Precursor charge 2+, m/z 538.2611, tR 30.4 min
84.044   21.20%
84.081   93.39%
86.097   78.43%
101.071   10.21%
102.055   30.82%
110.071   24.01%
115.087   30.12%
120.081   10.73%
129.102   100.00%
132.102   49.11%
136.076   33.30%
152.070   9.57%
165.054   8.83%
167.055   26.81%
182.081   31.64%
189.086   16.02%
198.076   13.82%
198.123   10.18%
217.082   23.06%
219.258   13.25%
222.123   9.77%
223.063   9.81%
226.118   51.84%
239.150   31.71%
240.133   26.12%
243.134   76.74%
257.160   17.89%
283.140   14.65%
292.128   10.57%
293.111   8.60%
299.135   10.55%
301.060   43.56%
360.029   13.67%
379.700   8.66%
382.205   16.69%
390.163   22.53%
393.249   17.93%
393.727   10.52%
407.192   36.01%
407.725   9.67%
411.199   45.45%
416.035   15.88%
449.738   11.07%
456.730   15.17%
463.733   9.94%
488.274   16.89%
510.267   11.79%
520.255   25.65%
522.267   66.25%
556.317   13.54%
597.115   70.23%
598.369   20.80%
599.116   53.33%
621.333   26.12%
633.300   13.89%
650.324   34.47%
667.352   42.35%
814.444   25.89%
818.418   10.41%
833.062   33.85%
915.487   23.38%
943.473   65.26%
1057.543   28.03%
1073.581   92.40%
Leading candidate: TSEHVPSRY
ID confidence: 90%
Alternatives: none
Elemental formula: C46H70N14O16
Calculated monoisotopic mass: 1074.5094 Da
Bond coverage: 5 of 8
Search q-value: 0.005
Organism: Homo sapiens
Measured neutral mass: 1074.508 Da
Residues the ladder does not order: T1-S2, P6-R8
Matched peaks: imm(E-H2O) at 84.044; imm(E) at 102.055; imm(H) at 110.071; imm(Y) at 136.076; y1+ at 182.081; b2+ at 189.086; y6++ at 379.700; y4+ at 522.267; y5+ at 621.333; b6-H2O+ at 633.300

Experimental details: Organism of origin: Homo sapiens. Conditions of this sample: extract: MHC class I immunoprecipitated peptides. The peptides were not produced by a protease digestion step. Instrument: orbitrap.